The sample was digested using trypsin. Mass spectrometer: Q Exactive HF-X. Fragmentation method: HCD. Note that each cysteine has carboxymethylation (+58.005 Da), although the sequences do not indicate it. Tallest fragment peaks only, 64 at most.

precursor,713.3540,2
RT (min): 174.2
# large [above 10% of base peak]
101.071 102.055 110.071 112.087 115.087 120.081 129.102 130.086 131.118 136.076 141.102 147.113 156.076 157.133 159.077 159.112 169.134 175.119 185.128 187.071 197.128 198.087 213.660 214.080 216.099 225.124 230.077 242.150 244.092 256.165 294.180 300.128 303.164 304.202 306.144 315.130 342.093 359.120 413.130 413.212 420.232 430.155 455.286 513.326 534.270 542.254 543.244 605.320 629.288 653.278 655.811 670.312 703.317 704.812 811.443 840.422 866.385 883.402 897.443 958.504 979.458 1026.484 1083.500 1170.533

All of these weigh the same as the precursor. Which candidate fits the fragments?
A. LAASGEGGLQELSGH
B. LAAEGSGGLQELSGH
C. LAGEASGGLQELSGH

Candidate A. Tally of matched b and y ions: 12 for A, 10 for B and 9 for C.

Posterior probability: 0.99
Interpreted peaks:
101.071 Q immonium
102.055 E immonium
110.071 H immonium
156.076 y1
157.133 a2
185.128 b2
198.087 int. ASG-H2O
216.099 int. ASG
244.092 int. GEG
256.165 b3
300.128 y3
413.212 y4
542.254 y5
653.278 y6-NH3
670.312 y6
840.422 y8
897.443 y9
1026.484 y10
1083.500 y11
1170.533 y12